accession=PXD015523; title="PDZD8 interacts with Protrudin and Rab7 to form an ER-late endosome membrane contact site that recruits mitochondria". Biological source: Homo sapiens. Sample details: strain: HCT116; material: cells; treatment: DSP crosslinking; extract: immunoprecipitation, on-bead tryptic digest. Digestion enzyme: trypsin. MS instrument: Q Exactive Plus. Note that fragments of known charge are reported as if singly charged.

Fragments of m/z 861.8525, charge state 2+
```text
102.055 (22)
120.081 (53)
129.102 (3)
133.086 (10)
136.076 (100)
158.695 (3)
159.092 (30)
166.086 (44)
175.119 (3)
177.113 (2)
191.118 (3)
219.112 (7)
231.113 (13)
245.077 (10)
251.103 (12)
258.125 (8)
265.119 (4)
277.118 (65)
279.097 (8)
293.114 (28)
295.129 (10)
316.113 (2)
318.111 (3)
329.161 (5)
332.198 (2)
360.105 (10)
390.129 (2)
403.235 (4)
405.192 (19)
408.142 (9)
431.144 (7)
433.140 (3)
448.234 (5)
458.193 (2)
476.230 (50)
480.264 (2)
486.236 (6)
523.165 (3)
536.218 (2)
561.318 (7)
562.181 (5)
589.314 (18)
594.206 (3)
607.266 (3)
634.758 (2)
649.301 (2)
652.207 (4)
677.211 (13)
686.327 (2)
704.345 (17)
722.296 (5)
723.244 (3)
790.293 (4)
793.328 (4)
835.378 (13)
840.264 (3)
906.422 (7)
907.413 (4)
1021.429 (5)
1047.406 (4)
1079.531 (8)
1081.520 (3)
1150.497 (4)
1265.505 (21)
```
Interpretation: FAWAIDMADEDYEF (confidence 0.99)
Mods: none; Monoisotopic mass: 1721.6919 Da; Error: -0.9 ppm; Explained intensity: 85%; Bond coverage: 12 of 13; From protein: DNA topoisomerase 1 (TOP1, P11387); Species: Homo sapiens; Measured neutral mass: 1721.690 Da; Residues the ladder does not order: F1-A2
Fragment matches: 166.086 (y1) | 295.129 (y2) | 458.193 (y3) | 219.112 (b2) | 405.192 (b3) | 476.230 (b4) | 589.314 (b5) | 704.345 (b6) | 835.378 (b7) | 906.422 (b8) | 1021.429 (b9) | 1150.497 (b10) | 1265.505 (b11) | 277.118 (y2-H2O) | 686.327 (b6-H2O) | 191.118 (a2) | 448.234 (a4) | 561.318 (a5) | 245.077 (int DE) | 251.103 (int DY-CO) | 258.125 (int AW) | 265.119 (int YE-CO) | 279.097 (int DY) | 293.114 (int YE) | 316.113 (int ADE) | 318.111 (int DMA) | 329.161 (int AWA) | 360.105 (int DED) | 390.129 (int EDY-H2O) | 408.142 (int EDY) | 431.144 (int ADED) | 433.140 (int DMAD) | 486.236 (int WAID) | 523.165 (int DEDY) | 102.055 (immonium E) | 120.081 (immonium F) | 136.076 (immonium Y) | 159.092 (immonium W)